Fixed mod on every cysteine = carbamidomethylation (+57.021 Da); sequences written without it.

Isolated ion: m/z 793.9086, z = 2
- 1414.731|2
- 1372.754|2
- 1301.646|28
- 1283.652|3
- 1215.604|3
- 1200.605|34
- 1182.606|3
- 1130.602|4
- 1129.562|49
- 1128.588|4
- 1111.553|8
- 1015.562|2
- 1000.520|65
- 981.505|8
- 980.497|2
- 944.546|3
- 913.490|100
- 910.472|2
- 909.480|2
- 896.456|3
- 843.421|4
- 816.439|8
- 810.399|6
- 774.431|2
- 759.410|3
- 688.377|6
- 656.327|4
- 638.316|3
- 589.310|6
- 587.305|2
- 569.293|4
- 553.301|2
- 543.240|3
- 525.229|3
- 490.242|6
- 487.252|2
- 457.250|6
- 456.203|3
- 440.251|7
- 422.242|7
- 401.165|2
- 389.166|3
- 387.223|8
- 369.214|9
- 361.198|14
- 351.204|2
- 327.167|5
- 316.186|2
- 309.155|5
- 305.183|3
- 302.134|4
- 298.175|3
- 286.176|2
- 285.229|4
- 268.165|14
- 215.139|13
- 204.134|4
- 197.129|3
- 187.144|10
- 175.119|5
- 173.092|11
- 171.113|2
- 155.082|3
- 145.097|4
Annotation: 145.097 a2, 155.082 b2-18, 171.113 int AV, 173.092 b2, 175.119 y1, 187.144 int TI-28, 197.129 int TI-18, 215.139 int TI, 268.165 b3-18, 286.176 b3, 298.175 int TIT-18, 302.134 int TAE, 316.186 int TIT, 361.198 y2, 369.214 b4-18, 387.223 b4, 389.166 int TAES, 440.251 b5-18, 457.250 y8(2+), 490.242 y3, 553.301 int PGAVVE, 569.293 b6-18, 587.305 b6, 589.310 y4, 656.327 b7-18, 688.377 y5, 759.410 y6, 810.399 b9-18, 816.439 y7, 896.456 y8-17, 913.490 y8, 980.497 b11-18, 1000.520 y9, 1111.553 y10-18, 1129.562 y10, 1200.605 y11, 1301.646 y12, 1414.731 y13
Rank 1: ATITAESPGAVVEWR 90%
Modified residues: none
Chemical formula: C70H111N19O23
Calculated mass: 1585.8100 Da
Matched intensity: 84%
Bonds covered: 13 of 14
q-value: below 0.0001
From protein: Uncharacterized protein (SMACR_03183, A0A8S8ZYU0)
Residues: 65-79
Measured neutral mass: 1585.803 Da

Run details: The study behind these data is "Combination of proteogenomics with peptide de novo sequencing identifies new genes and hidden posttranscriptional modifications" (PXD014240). Source organism: Sordaria macrospora. Recorded for this sample: strain: R19027 (wild type); genotype: wild type; genome: PRJNA391581; material: mycelium; time: 7 days; medium: BMM liquid medium; method: trypsin digestion, pH 8. Digestion was done with trypsin.